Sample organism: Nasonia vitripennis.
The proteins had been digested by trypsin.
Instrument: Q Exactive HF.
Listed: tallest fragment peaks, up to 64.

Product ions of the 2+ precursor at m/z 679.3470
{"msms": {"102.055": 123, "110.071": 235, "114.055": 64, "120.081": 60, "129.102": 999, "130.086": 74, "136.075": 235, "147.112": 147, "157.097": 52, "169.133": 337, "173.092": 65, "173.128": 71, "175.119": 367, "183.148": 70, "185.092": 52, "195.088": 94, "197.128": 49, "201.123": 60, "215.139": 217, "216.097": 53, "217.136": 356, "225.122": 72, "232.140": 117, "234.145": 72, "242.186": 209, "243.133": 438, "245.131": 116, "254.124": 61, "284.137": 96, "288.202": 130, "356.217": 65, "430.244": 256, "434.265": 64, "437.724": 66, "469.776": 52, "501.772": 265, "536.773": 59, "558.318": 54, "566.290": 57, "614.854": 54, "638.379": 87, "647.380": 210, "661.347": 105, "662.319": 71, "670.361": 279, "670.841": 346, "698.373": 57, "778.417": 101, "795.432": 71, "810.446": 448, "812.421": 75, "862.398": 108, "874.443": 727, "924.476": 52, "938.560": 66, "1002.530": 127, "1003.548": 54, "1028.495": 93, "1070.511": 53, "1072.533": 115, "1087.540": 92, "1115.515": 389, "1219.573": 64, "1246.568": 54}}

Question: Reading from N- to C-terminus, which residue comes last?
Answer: Arginine, R.

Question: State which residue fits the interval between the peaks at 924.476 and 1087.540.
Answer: The residue matching the gap of 163.064 is tyrosine (Y), residue mass 163.063.

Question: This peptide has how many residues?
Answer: It contains 11 residues.

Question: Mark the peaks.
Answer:
175.119: y1 +R
288.202: y2 +I
795.432: y7
924.476: y8 +E
1087.540: y9 +Y
254.124: b2-NH3
102.055: Imm-E
136.075: Imm-Y

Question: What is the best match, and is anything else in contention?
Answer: NRYEAYVSSIR
P(correct): 99%

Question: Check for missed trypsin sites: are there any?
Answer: The count is 1, after R2.

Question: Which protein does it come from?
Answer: Uncharacterized protein (A0A7M6UDT2), residues 339 to 349.